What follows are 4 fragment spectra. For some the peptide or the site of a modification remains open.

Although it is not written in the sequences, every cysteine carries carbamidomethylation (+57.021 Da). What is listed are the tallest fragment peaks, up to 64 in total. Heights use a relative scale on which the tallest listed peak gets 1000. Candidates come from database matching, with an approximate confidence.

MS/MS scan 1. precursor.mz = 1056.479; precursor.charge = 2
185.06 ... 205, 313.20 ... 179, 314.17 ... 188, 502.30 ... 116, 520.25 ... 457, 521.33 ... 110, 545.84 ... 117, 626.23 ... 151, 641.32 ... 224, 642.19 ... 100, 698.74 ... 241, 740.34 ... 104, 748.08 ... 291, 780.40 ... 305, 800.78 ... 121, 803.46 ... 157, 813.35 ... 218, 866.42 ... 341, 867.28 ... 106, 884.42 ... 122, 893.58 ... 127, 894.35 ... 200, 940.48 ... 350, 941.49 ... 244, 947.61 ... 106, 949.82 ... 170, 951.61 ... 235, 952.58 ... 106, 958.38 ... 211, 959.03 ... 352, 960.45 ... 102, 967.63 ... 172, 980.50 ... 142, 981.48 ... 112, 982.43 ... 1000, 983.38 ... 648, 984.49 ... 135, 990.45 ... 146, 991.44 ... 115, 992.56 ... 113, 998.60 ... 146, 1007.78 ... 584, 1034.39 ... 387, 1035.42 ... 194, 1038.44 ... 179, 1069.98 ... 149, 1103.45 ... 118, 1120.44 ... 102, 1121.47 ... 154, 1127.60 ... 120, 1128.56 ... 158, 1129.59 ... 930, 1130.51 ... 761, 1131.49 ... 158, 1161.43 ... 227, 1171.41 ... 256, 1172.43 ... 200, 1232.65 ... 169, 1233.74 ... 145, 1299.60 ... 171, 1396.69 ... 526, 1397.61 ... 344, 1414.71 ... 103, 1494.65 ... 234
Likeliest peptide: AK[+8.0142]TQT[+79.9663]PPVS[+79.9663]PAPQPTEER[+10.0083]
Estimated probability: 55%
Runners-up: AK[+8.0142]T[+79.9663]QTPPVS[+79.9663]PAPQPTEER[+10.0083] [40%]
Same sequence; the site is what is uncertain.
Explained peaks, assuming the first:
185.06 ... 205 "y1+", 313.20 ... 179 "unknown", 314.17 ... 188 "y2+", 502.30 ... 116 "unknown", 520.25 ... 457 "b5-H3PO4+", 521.33 ... 110 "b5-H3PO4+ 13C", 545.84 ... 117 "unknown", 626.23 ... 151 "unknown", 641.32 ... 224 "y5+", 642.19 ... 100 "y5+ 13C", 698.74 ... 241 "unknown", 740.34 ... 104 "unknown", 748.08 ... 291 "y13++", 780.40 ... 305 "unknown", 800.78 ... 121 "unknown", 803.46 ... 157 "unknown", 813.35 ... 218 "b8-H3PO4+", 866.42 ... 341 "y7+", 867.28 ... 106 "y7+ 13C", 884.42 ... 122 "unknown", 893.58 ... 127 "unknown", 894.35 ... 200 "b8-NH3+", 940.48 ... 350 "unknown", 941.49 ... 244 "unknown", 947.61 ... 106 "unknown", 949.82 ... 170 "unknown", 951.61 ... 235 "unknown", 952.58 ... 106 "unknown", 958.38 ... 211 "unknown", 959.03 ... 352 "unknown", 960.45 ... 102 "unknown", 967.63 ... 172 "unknown", 980.50 ... 142 "b9-H3PO4+", 981.48 ... 112 "b9-H3PO4+ 13C", 982.43 ... 1000 "unknown", 983.38 ... 648 "unknown", 984.49 ... 135 "unknown", 990.45 ... 146 "unknown", 991.44 ... 115 "unknown", 992.56 ... 113 "unknown", 998.60 ... 146 "unknown", 1007.78 ... 584 "precursor-H3PO4++", 1034.39 ... 387 "y9+", 1035.42 ... 194 "y9+ 13C", 1038.44 ... 179 "unknown", 1069.98 ... 149 "unknown", 1103.45 ... 118 "y10-H3PO4+", 1120.44 ... 102 "unknown", 1121.47 ... 154 "unknown", 1127.60 ... 120 "unknown", 1128.56 ... 158 "unknown", 1129.59 ... 930 "unknown", 1130.51 ... 761 "unknown", 1131.49 ... 158 "unknown", 1161.43 ... 227 "unknown", 1171.41 ... 256 "unknown", 1172.43 ... 200 "unknown", 1232.65 ... 169 "unknown", 1233.74 ... 145 "unknown", 1299.60 ... 171 "y12-H3PO4+", 1396.69 ... 526 "y13-H3PO4+", 1397.61 ... 344 "y12+", 1414.71 ... 103 "unknown", 1494.65 ... 234 "y13+"

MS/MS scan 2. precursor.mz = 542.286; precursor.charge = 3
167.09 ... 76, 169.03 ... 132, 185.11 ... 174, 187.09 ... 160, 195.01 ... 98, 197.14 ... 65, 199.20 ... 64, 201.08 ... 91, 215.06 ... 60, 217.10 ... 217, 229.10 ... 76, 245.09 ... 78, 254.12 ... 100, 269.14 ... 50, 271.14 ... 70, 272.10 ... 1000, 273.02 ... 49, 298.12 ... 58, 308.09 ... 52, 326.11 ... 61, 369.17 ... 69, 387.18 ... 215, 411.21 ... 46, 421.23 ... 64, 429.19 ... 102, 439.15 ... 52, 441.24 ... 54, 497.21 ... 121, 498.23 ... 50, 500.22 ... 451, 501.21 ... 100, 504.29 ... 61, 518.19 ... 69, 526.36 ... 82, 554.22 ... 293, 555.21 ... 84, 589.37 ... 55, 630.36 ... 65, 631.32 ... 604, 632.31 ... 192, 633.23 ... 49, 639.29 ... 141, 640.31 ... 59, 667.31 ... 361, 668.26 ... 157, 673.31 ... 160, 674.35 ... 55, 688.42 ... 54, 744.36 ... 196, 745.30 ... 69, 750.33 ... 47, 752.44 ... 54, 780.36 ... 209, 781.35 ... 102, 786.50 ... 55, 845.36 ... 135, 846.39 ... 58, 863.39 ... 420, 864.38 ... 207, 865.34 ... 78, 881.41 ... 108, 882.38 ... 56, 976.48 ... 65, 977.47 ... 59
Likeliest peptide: DLMHGLITLMLDSR[+10.0083]
Estimated probability: 99%
Mods: a heavy SILAC label on R14; Share of listed intensity explained: 71%
Explained peaks:
167.09 ... 76 "y1-H2O+", 169.03 ... 132 "unknown", 185.11 ... 174 "y1+", 187.09 ... 160 "unknown", 195.01 ... 98 "unknown", 197.14 ... 65 "unknown", 199.20 ... 64 "unknown", 201.08 ... 91 "a2+", 215.06 ... 60 "unknown", 217.10 ... 217 "unknown", 229.10 ... 76 "b2+", 245.09 ... 78 "unknown", 254.12 ... 100 "y2-H2O+", 269.14 ... 50 "unknown", 271.14 ... 70 "unknown", 272.10 ... 1000 "y2+", 273.02 ... 49 "unknown", 298.12 ... 58 "unknown", 308.09 ... 52 "unknown", 326.11 ... 61 "unknown", 369.17 ... 69 "y3-H2O+", 387.18 ... 215 "y3+", 411.21 ... 46 "unknown", 421.23 ... 64 "unknown", 429.19 ... 102 "unknown", 439.15 ... 52 "unknown", 441.24 ... 54 "b8++", 497.21 ... 121 "b4+", 498.23 ... 50 "b4+ 13C", 500.22 ... 451 "y4+", 501.21 ... 100 "y4+ 13C", 504.29 ... 61 "unknown", 518.19 ... 69 "unknown", 526.36 ... 82 "unknown", 554.22 ... 293 "b5+", 555.21 ... 84 "b5+ 13C", 589.37 ... 55 "unknown", 630.36 ... 65 "unknown", 631.32 ... 604 "y5+", 632.31 ... 192 "y5+ 13C", 633.23 ... 49 "unknown", 639.29 ... 141 "a6+", 640.31 ... 59 "unknown", 667.31 ... 361 "b6+", 668.26 ... 157 "b6+ 13C", 673.31 ... 160 "unknown", 674.35 ... 55 "unknown", 688.42 ... 54 "unknown", 744.36 ... 196 "y6+", 745.30 ... 69 "y6+ 13C", 750.33 ... 47 "unknown", 752.44 ... 54 "unknown", 780.36 ... 209 "b7+", 781.35 ... 102 "b7+ 13C", 786.50 ... 55 "unknown", 845.36 ... 135 "y7+", 846.39 ... 58 "y7+ 13C", 863.39 ... 420 "b8-H2O+", 864.38 ... 207 "b8-H2O+ 13C", 865.34 ... 78 "unknown", 881.41 ... 108 "b8+", 882.38 ... 56 "b8+ 13C", 976.48 ... 65 "b9-H2O+", 977.47 ... 59 "unknown"

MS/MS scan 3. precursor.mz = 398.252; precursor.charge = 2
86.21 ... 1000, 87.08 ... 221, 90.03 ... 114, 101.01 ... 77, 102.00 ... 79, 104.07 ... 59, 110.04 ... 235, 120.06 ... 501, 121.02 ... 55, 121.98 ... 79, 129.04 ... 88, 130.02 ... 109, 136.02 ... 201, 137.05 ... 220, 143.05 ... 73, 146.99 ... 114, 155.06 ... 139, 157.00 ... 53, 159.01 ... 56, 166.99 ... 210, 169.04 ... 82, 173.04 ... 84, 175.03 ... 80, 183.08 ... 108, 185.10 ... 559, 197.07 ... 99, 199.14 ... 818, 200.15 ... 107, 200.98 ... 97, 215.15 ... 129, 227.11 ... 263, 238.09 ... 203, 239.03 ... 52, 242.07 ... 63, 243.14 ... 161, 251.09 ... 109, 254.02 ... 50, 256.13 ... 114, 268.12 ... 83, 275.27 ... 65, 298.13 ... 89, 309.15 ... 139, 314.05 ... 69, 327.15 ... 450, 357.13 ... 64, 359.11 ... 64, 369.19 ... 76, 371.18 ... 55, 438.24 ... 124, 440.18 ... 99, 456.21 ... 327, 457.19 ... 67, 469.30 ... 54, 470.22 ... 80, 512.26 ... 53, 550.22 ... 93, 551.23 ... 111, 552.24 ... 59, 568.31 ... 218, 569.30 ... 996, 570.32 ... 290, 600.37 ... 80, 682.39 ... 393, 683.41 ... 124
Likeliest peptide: ILLEAAR[+10.0083]
Estimated probability: 90%
Runners-up: ILIEAAR[+10.0083] [10%]
I/L variants: identical fragment masses.
Mods: a heavy SILAC label on R7; Share of listed intensity explained: 46%
Explained peaks, assuming the first:
86.21 ... 1000 "unknown", 87.08 ... 221 "unknown", 90.03 ... 114 "unknown", 101.01 ... 77 "unknown", 102.00 ... 79 "unknown", 104.07 ... 59 "unknown", 110.04 ... 235 "unknown", 120.06 ... 501 "unknown", 121.02 ... 55 "unknown", 121.98 ... 79 "unknown", 129.04 ... 88 "unknown", 130.02 ... 109 "unknown", 136.02 ... 201 "unknown", 137.05 ... 220 "unknown", 143.05 ... 73 "unknown", 146.99 ... 114 "unknown", 155.06 ... 139 "unknown", 157.00 ... 53 "unknown", 159.01 ... 56 "unknown", 166.99 ... 210 "y1-H2O+", 169.04 ... 82 "unknown", 173.04 ... 84 "unknown", 175.03 ... 80 "unknown", 183.08 ... 108 "unknown", 185.10 ... 559 "y1+", 197.07 ... 99 "unknown", 199.14 ... 818 "a2+", 200.15 ... 107 "unknown", 200.98 ... 97 "unknown", 215.15 ... 129 "unknown", 227.11 ... 263 "b2+", 238.09 ... 203 "y2-H2O+", 239.03 ... 52 "unknown", 242.07 ... 63 "unknown", 243.14 ... 161 "unknown", 251.09 ... 109 "unknown", 254.02 ... 50 "unknown", 256.13 ... 114 "y2+", 268.12 ... 83 "unknown", 275.27 ... 65 "unknown", 298.13 ... 89 "unknown", 309.15 ... 139 "y3-H2O+", 314.05 ... 69 "unknown", 327.15 ... 450 "y3+", 357.13 ... 64 "unknown", 359.11 ... 64 "unknown", 369.19 ... 76 "unknown", 371.18 ... 55 "unknown", 438.24 ... 124 "y4-H2O+", 440.18 ... 99 "unknown", 456.21 ... 327 "y4+", 457.19 ... 67 "y4+ 13C", 469.30 ... 54 "b4+", 470.22 ... 80 "unknown", 512.26 ... 53 "unknown", 550.22 ... 93 "unknown", 551.23 ... 111 "unknown", 552.24 ... 59 "unknown", 568.31 ... 218 "unknown", 569.30 ... 996 "y5+", 570.32 ... 290 "y5+ 13C", 600.37 ... 80 "unknown", 682.39 ... 393 "y6+", 683.41 ... 124 "y6+ 13C"

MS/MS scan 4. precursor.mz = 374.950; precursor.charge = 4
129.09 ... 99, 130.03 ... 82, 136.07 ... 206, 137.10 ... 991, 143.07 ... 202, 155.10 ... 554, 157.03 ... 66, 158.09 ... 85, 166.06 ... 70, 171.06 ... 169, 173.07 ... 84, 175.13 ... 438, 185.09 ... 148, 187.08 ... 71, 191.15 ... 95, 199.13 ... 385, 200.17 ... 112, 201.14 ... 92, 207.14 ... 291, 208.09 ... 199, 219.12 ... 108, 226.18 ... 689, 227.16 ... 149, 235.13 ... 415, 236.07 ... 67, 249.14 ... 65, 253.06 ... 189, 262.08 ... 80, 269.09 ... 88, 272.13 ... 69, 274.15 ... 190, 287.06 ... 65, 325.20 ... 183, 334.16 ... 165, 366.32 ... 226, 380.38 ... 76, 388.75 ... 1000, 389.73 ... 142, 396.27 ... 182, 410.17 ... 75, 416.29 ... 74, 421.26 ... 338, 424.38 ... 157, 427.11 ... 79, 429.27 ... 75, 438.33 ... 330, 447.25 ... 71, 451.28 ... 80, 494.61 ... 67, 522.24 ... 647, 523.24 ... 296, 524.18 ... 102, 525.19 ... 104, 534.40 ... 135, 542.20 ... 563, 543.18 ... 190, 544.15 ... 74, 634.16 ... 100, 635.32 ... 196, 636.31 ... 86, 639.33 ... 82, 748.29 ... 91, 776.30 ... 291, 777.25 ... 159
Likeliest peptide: CEHDPHVLLAVAK[+8.0142]
Estimated probability: 99%
Mods: a heavy SILAC label on K13; Share of listed intensity explained: 42%
Explained peaks:
129.09 ... 99 "unknown", 130.03 ... 82 "unknown", 136.07 ... 206 "unknown", 137.10 ... 991 "y1-H2O+", 143.07 ... 202 "unknown", 155.10 ... 554 "y1+", 157.03 ... 66 "unknown", 158.09 ... 85 "unknown", 166.06 ... 70 "unknown", 171.06 ... 169 "unknown", 173.07 ... 84 "unknown", 175.13 ... 438 "unknown", 185.09 ... 148 "unknown", 187.08 ... 71 "unknown", 191.15 ... 95 "unknown", 199.13 ... 385 "unknown", 200.17 ... 112 "unknown", 201.14 ... 92 "unknown", 207.14 ... 291 "unknown", 208.09 ... 199 "unknown", 219.12 ... 108 "unknown", 226.18 ... 689 "y2+", 227.16 ... 149 "unknown", 235.13 ... 415 "unknown", 236.07 ... 67 "unknown", 249.14 ... 65 "unknown", 253.06 ... 189 "unknown", 262.08 ... 80 "a2+", 269.09 ... 88 "unknown", 272.13 ... 69 "unknown", 274.15 ... 190 "unknown", 287.06 ... 65 "unknown", 325.20 ... 183 "y3+", 334.16 ... 165 "unknown", 366.32 ... 226 "unknown", 380.38 ... 76 "unknown", 388.75 ... 1000 "b6++", 389.73 ... 142 "unknown", 396.27 ... 182 "y4+", 410.17 ... 75 "unknown", 416.29 ... 74 "unknown", 421.26 ... 338 "unknown", 424.38 ... 157 "unknown", 427.11 ... 79 "b3+", 429.27 ... 75 "unknown", 438.33 ... 330 "b7++", 447.25 ... 71 "unknown", 451.28 ... 80 "unknown", 494.61 ... 67 "b8++", 522.24 ... 647 "unknown", 523.24 ... 296 "unknown", 524.18 ... 102 "unknown", 525.19 ... 104 "unknown", 534.40 ... 135 "unknown", 542.20 ... 563 "b4+", 543.18 ... 190 "b4+ 13C", 544.15 ... 74 "unknown", 634.16 ... 100 "unknown", 635.32 ... 196 "unknown", 636.31 ... 86 "unknown", 639.33 ... 82 "b5+", 748.29 ... 91 "unknown", 776.30 ... 291 "b6+", 777.25 ... 159 "b6+ 13C"

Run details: Sample: Homo sapiens. Human Hsp90β phosphorylation at two linker serines was measured in cultured cell lines by targeted mass spectrometry, and compared across stresses, drugs and cellular compartments. Wild type and a non-phosphorylatable double alanine mutant were also compared for interacting proteins. Mass spectrometer used: Orbitrap Fusion. Fragments were measured at unit resolution, so match them within 0.5 m/z.